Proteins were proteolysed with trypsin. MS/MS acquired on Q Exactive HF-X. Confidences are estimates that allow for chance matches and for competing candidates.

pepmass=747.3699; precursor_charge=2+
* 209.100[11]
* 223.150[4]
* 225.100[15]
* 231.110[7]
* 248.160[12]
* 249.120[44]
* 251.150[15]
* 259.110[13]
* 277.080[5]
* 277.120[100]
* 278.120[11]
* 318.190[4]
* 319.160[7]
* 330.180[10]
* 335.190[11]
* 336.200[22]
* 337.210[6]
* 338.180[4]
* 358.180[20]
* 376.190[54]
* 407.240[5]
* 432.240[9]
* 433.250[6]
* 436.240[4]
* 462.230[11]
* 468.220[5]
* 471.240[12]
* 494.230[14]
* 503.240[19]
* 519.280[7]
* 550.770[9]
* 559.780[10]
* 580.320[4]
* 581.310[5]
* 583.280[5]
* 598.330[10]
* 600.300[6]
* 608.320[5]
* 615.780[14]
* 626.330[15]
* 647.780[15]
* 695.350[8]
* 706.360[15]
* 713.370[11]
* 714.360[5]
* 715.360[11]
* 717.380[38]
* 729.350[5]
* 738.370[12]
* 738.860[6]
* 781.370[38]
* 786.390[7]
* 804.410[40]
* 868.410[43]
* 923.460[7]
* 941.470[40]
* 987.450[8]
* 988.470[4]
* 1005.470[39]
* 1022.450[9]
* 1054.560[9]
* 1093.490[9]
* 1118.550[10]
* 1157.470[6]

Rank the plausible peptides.
EFVIHSPTM[+15.9949]TSTK
Probability: 98%

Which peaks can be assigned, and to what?
y2 248.160, y3 335.190, y4 436.240, y5 583.280, y7 781.370, y8 868.410, y9 1005.470, y9²⁺ 503.240, y10 1118.550, y10²⁺ 559.780, b2 277.120, b3 376.190, b5 626.330, b6 713.370, y5-CH4SO 519.280, y7-CH4SO 717.380, y8-CH4SO 804.410, y9-CH4SO 941.470, y9-H2O 987.450, y9-CH4SO²⁺ 471.240, y9-H2O²⁺ 494.230, y10-CH4SO 1054.560, y10-H2O²⁺ 550.770, y11-H2O²⁺ 600.300, b2-H2O 259.110, b3-H2O 358.180, b5-H2O 608.320, b6-H2O 695.350, a2 249.120, precursor-H2O²⁺ 738.370, precursor-NH3²⁺ 738.860, internal-HS 225.100, internal-IH 251.150, internal-IHS 338.180

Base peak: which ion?
m/z 277.120 is assigned as b2, that is, the first 2 residues (EF), charge 1+.

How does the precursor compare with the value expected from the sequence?
Theoretical m/z 747.3689; mass error +1.4 ppm.

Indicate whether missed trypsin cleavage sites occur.
The peptide contains none.